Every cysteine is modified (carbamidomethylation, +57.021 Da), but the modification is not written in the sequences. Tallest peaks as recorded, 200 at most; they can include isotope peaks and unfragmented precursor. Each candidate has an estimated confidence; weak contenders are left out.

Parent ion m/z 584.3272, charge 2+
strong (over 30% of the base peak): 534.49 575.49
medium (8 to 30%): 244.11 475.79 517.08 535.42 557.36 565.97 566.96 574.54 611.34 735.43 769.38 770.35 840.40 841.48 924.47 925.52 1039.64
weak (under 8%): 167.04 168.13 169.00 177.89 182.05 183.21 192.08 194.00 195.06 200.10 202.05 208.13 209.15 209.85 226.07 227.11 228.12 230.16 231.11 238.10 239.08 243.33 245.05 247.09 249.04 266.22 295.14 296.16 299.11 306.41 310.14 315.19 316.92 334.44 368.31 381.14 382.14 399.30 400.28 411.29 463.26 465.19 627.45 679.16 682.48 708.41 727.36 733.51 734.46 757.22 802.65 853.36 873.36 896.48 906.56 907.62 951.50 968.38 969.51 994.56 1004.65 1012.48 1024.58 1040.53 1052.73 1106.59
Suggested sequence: KAQASAPAQAPK, probability 0.99
Modified residues: none
Chemical formula: C50H86N16O16
Calculated monoisotopic mass: 1166.6408 Da
Error: -0.8 ppm
Species: Mus musculus
Stretches of unproven order: P7-Q9, P11-K12
Explained peaks: 244.11 (y2), 315.19 (y3), 611.34 (y6), 682.48 (y7), 769.38 (y8), 840.40 (y9), 968.38 (y10), 1039.64 (y11), 399.30 (b4), 557.36 (b6), 853.36 (b9), 924.47 (b10), 226.07 (y2-H2O), 951.50 (y10-NH3), 475.79 (y10-H2O²⁺), 381.14 (b4-H2O), 382.14 (b4-NH3), 708.41 (b8-NH3), 906.56 (b10-H2O), 896.48 (a10), 575.49 (p-H2O²⁺), 770.35 (y8 M+1), 841.48 (y9 M+1), 925.52 (b10 M+1), 969.51 (y10 M+1), 1040.53 (y11 M+1)

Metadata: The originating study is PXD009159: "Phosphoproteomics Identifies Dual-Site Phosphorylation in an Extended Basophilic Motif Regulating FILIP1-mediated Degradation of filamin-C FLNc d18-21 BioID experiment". The sample comes from Mus musculus. Sample conditions: strain: C2; material: myotubes; treatment: electrical pulse stimulation 4 h; time: differentiation day 4; extract: streptavidin pull-down of biotinylated proteins; mixed conditions: BirA* control, BirA*-FLNc d18-21 with biotin, BirA*-FLNc d18-21 without biotin. Digestion: trypsin. Data were collected on LTQ Orbitrap Elite. MS2 resolution: low (0.5 m/z tolerance).